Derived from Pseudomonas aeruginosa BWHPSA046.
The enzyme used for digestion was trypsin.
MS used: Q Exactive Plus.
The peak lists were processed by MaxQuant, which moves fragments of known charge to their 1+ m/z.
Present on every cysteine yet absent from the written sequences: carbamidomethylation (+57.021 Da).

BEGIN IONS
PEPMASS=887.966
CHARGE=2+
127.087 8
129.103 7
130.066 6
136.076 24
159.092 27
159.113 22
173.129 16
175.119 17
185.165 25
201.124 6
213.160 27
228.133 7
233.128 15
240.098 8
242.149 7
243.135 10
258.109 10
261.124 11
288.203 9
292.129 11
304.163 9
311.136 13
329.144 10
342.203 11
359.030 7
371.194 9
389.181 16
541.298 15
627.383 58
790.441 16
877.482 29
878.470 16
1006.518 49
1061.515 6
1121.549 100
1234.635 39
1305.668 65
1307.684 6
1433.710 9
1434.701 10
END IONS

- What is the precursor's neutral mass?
  Take the m/z, subtract 1.00728, multiply what remains by 2, and you get 1773.917 Da.

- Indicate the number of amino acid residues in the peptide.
  It has 15 residues.

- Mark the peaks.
  - imm. Y, 136.08
- y1, 175.12
- a2, 185.17
- b2, 213.16
- YP-28 internal, 233.13
- EQ-18 internal, 240.10
- LE internal, 243.14
- EQ internal, 258.11
- YP internal, 261.12
- y2, 304.16
- EQA-18 internal, 311.14
- EQA internal, 329.14
- b3, 342.20
- LEQ internal, 371.19
- b5, 541.30
- y5, 627.38
- y6, 790.44
- y7, 877.48
- y8, 1006.52
- y9, 1121.55
- y10, 1234.64
- y11, 1305.67

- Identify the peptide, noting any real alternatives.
  VLEQALDESYPLLER (firm, 99%)

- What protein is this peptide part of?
  Polyphosphate kinase (ppk, P0DP45), residues 21 to 35; the same sequence is also encoded elsewhere (other genes: 2).

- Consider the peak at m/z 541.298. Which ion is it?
  m/z 541.298 is due to b5, that is, the first 5 residues (VLEQA), charge 1+.